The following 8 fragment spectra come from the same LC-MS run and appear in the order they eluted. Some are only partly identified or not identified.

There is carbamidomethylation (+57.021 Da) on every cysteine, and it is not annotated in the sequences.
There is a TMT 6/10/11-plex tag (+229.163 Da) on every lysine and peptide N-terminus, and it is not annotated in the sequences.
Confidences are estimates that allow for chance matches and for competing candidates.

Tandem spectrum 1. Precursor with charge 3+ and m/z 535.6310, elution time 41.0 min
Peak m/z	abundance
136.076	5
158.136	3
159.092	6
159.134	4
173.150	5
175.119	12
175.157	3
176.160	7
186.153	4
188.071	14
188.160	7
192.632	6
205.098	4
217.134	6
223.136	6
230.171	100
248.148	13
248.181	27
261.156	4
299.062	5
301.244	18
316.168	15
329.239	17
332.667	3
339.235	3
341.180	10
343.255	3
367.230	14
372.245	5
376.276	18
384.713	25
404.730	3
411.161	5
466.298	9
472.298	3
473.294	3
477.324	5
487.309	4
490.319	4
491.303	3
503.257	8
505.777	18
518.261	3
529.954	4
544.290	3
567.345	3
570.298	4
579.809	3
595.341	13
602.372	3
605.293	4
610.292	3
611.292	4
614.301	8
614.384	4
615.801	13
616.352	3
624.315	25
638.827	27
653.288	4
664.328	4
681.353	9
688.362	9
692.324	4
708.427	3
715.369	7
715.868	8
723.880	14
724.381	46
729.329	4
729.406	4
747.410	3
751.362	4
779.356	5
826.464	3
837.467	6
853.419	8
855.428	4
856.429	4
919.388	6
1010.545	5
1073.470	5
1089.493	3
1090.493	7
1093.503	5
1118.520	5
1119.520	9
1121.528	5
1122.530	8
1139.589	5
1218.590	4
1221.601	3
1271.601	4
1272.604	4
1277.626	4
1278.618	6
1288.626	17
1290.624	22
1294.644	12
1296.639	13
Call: no peptide assigned

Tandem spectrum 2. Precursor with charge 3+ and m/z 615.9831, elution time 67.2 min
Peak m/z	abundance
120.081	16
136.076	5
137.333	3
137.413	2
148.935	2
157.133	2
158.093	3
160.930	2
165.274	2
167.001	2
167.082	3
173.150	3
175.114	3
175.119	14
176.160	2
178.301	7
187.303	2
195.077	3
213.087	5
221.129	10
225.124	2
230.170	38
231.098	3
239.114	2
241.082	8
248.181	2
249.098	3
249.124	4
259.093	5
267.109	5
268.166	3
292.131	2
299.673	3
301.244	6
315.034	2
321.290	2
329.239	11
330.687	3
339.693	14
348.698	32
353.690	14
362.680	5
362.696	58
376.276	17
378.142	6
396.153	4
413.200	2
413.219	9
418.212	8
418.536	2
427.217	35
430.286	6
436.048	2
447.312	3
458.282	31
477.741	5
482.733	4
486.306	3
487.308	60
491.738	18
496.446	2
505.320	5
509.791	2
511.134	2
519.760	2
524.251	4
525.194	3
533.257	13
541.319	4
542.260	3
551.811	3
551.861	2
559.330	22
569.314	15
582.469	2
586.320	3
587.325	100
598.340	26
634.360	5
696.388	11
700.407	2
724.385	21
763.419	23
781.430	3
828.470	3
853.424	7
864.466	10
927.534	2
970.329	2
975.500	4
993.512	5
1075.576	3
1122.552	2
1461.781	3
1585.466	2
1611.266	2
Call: VEEHEET(-h2o)FEEK (0.60); or VEEHEETFE(-h2o)EK (0.15); or VEEHEETFEE(-h2o)K (0.10)
Same sequence; the site is what is uncertain.
Protein: Neurofilament medium polypeptide (Nefm, P08553)
Position in protein: 815-825
Protein's organism: Mus musculus
Interpreted peaks (top candidate): [(376.276, "y1"), (505.320, "y2"), (634.360, "y3"), (781.430, "y4"), (864.466, "y5"), (993.512, "y6"), (1122.552, "y7"), (329.239, "b1"), (458.282, "b2"), (587.325, "b3"), (724.385, "b4"), (362.696, "b4^2"), (853.424, "b5"), (427.217, "b5^2"), (491.738, "b6^2"), (533.257, "b7^2"), (487.308, "y2-H2O"), (763.419, "y4-H2O"), (975.500, "y6-H2O"), (569.314, "b3-H2O"), (353.690, "b4-H2O^2"), (418.212, "b5-H2O^2"), (482.733, "b6-H2O^2"), (524.251, "b7-H2O^2"), (301.244, "a1"), (430.286, "a2"), (559.330, "a3"), (696.388, "a4"), (195.077, "internal ET(-h2o)-H2O"), (213.087, "internal ET(-h2o)"), (231.098, "internal EE-CO"), (239.114, "internal EH-CO"), (241.082, "internal EE-H2O"), (249.098, "internal EH-H2O"), (259.093, "internal EE"), (267.109, "internal EH"), (378.142, "internal EEH-H2O"), (396.153, "internal EEH"), (525.194, "internal EEHE"), (120.081, "imm. F"), (230.170, "intact tag")]

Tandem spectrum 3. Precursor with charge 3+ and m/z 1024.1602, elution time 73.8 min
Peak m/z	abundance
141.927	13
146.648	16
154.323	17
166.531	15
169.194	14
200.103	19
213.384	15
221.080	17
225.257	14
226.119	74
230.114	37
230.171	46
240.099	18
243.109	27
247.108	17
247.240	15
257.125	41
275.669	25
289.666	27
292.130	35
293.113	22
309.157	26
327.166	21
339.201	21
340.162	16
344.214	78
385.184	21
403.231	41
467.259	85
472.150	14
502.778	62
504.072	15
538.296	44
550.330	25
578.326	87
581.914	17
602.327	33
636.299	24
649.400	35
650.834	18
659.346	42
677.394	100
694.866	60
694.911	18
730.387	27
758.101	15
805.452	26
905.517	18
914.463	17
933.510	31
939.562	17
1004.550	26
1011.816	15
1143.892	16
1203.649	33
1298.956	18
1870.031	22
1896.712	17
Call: NPHVQQAAQNAAMGAAQGAM(ox)NQPQTQY (0.50); or NPHVQQAAQNAAM(ox)GAAQGAMNQPQTQY (0.40)
Same sequence; the site is what is uncertain.
Protein: Secretory carrier-associated membrane protein 5 (Scamp5, Q9JKD3)
Position in protein: 197-223
Protein's organism: Mus musculus
Interpreted peaks (top candidate): [(636.299, "y5"), (344.214, "b1"), (578.326, "b3"), (289.666, "b3^2"), (677.394, "b4"), (339.201, "b4^2"), (805.452, "b5"), (403.231, "b5^2"), (933.510, "b6"), (467.259, "b6^2"), (1004.550, "b7"), (502.778, "b7^2"), (538.296, "b8^2"), (1203.649, "b9"), (602.327, "b9^2"), (659.346, "b10^2"), (694.866, "b11^2"), (730.387, "b12^2"), (292.130, "y2-H2O"), (293.113, "y2-NH3"), (650.834, "b10-NH3^2"), (550.330, "a3"), (649.400, "a4"), (905.517, "a6"), (200.103, "internal QA"), (226.119, "internal QP"), (230.114, "internal QT"), (243.109, "internal QN"), (257.125, "internal QQ"), (309.157, "internal PQT-H2O"), (327.166, "internal PQT"), (340.162, "internal NQP"), (385.184, "internal AAQN"), (230.171, "intact tag")]

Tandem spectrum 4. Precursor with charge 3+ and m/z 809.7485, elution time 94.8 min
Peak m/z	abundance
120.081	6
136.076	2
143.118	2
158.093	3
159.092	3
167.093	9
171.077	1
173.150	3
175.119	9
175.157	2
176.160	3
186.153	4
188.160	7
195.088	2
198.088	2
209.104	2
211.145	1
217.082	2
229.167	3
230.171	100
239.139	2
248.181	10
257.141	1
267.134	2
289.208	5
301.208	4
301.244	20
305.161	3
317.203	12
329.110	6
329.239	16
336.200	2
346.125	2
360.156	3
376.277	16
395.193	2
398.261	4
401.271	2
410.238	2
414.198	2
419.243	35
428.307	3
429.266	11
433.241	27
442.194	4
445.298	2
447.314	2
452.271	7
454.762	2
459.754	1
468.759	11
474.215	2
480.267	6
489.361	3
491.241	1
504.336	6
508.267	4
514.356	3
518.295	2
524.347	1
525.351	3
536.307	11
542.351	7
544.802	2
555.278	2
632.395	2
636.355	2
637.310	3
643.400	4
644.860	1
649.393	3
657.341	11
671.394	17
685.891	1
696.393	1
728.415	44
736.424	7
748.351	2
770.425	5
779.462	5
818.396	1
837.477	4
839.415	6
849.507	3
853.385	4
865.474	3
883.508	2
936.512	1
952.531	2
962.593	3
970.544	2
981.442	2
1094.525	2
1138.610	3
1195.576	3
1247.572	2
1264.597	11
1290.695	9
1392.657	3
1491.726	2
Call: AQLEGHAVQS(-h2o)TLQSEEWFR (0.85)
Chemical formula: C105[13C]4H164N29[15N]O33
Share of listed intensity explained: 49%
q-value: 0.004
Protein: Neurofilament heavy polypeptide (Nefh, P19246)
Position in protein: 274-292
Protein's organism: Mus musculus
Interpreted peaks: [(175.119, "y1"), (508.267, "y3"), (637.310, "y4"), (853.385, "y6"), (981.442, "y7"), (1094.525, "y8"), (1195.576, "y9"), (1264.597, "y10"), (1392.657, "y11"), (1491.726, "y12"), (301.208, "b1"), (429.266, "b2"), (542.351, "b3"), (671.394, "b4"), (728.415, "b5"), (865.474, "b6"), (433.241, "b6^2"), (936.512, "b7"), (468.759, "b7^2"), (518.295, "b8^2"), (158.093, "y1-NH3"), (305.161, "y2-NH3"), (491.241, "y3-NH3"), (1247.572, "y10-NH3"), (459.754, "b7-H2O^2"), (401.271, "a2"), (514.356, "a3"), (643.400, "a4"), (837.477, "a6"), (346.125, "internal SEE"), (120.081, "imm. F"), (159.092, "imm. W"), (230.171, "intact tag")]

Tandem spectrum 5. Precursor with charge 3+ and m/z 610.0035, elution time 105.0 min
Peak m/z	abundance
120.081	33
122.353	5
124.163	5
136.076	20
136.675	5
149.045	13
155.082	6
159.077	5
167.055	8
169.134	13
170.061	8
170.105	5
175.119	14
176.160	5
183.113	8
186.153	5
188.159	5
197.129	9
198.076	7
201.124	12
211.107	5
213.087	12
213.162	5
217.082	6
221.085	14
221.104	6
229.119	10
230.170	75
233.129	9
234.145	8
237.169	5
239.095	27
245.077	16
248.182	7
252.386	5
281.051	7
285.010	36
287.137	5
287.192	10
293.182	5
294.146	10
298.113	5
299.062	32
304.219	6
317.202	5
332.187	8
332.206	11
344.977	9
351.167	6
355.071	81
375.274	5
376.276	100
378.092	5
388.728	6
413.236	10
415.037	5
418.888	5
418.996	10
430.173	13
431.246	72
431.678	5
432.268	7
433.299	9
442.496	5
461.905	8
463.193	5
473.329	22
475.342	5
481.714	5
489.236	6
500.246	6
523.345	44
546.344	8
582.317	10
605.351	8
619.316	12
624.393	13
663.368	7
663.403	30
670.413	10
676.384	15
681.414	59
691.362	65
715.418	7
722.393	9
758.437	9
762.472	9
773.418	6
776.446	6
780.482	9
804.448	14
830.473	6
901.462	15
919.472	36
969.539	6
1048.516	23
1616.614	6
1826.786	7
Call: unknown

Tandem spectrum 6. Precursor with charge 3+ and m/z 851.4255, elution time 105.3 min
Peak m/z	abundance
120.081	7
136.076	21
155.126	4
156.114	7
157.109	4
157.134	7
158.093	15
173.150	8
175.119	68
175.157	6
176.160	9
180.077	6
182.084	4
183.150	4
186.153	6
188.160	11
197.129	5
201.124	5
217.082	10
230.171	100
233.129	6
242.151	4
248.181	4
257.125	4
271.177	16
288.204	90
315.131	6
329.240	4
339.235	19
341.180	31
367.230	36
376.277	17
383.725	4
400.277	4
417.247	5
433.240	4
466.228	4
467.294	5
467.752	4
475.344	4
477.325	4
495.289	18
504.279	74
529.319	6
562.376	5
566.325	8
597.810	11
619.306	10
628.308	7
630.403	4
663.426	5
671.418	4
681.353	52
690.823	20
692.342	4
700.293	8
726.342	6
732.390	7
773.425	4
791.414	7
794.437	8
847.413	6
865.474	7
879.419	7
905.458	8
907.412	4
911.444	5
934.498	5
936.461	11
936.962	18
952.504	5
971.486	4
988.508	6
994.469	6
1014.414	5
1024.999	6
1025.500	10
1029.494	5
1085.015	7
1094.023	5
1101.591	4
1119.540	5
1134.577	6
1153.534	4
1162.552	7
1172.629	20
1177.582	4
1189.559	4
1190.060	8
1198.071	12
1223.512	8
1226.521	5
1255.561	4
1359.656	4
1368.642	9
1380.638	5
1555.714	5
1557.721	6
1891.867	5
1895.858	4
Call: HQADIASYQDAIQQLDSELR plus a sodium ion in place of a proton (+21.982 Da), site not determined (0.90)
Protein: Neurofilament heavy polypeptide (Nefh, P19246)
Position in protein: 351-370
Protein's organism: Mus musculus
Interpreted peaks: [(175.119, "y1"), (288.204, "y2"), (417.247, "y3"), (504.279, "y4"), (619.306, "y5"), (732.390, "y6"), (988.508, "y8"), (1101.591, "y9"), (1172.629, "y10"), (936.461, "y16^2"), (1029.494, "y18^2"), (367.230, "b1"), (495.289, "b2"), (566.325, "b3"), (681.353, "b4"), (341.180, "b4^2"), (794.437, "b5"), (865.474, "b6"), (433.240, "b6^2"), (952.504, "b7"), (1380.638, "b10"), (690.823, "b10^2"), (726.342, "b11^2"), (1024.999, "b16^2"), (157.109, "y1-H2O"), (158.093, "y1-NH3"), (271.177, "y2-NH3"), (971.486, "y8-NH3"), (1085.015, "y19-NH3^2"), (934.498, "b7-H2O"), (467.752, "b7-H2O^2"), (339.235, "a1"), (467.294, "a2"), (217.082, "internal SE"), (242.151, "internal IQ"), (257.125, "internal QQ"), (315.131, "internal QAD"), (136.076, "imm. Y"), (230.171, "intact tag"), (936.962, "y16^2 isotope"), (1025.500, "b16^2 isotope")]

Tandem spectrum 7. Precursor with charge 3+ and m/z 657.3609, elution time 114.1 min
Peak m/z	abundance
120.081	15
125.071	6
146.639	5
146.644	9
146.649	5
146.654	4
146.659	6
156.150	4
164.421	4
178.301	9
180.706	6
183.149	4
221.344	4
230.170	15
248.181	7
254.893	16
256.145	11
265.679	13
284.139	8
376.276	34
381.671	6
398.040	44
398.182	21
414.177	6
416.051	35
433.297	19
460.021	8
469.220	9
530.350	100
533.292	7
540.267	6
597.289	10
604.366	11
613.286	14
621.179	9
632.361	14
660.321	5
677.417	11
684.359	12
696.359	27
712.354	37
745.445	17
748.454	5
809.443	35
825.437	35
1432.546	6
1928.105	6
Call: M(diox)YGVLPWNAFPGK (0.90)
Chemical formula: C88[13C]8H142N18[15N]2O22S
Share of listed intensity explained: 51%
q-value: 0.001
Protein: Myelin proteolipid protein (Plp1, P60202)
Position in protein: 206-218
Protein's organism: Mus musculus
Interpreted peaks: [(376.276, "y1"), (433.297, "y2"), (530.350, "y3"), (265.679, "y3^2"), (677.417, "y4"), (748.454, "y5"), (613.286, "b3"), (712.354, "b4"), (825.437, "b5"), (684.359, "a4"), (256.145, "internal PW-CO"), (284.139, "internal PW"), (398.182, "internal PWN"), (469.220, "internal PWNA"), (120.081, "imm. F"), (230.170, "intact tag")]

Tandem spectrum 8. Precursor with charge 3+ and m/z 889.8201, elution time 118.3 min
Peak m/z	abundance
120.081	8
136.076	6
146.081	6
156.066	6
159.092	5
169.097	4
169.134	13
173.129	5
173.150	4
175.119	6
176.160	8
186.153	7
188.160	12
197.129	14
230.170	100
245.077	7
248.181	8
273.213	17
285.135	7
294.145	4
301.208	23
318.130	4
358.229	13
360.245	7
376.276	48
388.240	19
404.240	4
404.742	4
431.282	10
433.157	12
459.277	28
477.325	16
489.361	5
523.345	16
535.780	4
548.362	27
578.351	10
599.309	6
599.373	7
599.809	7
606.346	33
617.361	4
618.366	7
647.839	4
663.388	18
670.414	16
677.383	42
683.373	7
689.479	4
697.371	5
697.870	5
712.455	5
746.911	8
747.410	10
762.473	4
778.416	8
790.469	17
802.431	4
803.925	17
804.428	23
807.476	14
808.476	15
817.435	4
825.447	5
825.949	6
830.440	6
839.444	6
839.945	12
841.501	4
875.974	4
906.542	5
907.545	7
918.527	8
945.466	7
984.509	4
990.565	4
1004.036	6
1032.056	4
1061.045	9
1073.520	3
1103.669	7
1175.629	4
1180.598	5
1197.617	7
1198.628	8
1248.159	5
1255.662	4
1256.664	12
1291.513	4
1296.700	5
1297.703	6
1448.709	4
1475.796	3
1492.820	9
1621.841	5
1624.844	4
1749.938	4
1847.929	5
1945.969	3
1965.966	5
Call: not identified

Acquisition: Species sampled: Mus musculus. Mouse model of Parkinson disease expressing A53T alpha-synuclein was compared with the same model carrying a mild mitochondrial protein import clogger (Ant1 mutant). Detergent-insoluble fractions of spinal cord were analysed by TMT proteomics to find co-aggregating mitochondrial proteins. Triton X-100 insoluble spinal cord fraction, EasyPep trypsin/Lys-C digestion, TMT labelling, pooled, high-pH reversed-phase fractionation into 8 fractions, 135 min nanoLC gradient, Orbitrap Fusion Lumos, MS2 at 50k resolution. Experimental condition: material: spinal cord, Triton X-100 insoluble fraction; extract: 0.5% Triton X-100 insoluble fraction. Enzyme: trypsin. Run on Orbitrap Fusion Lumos.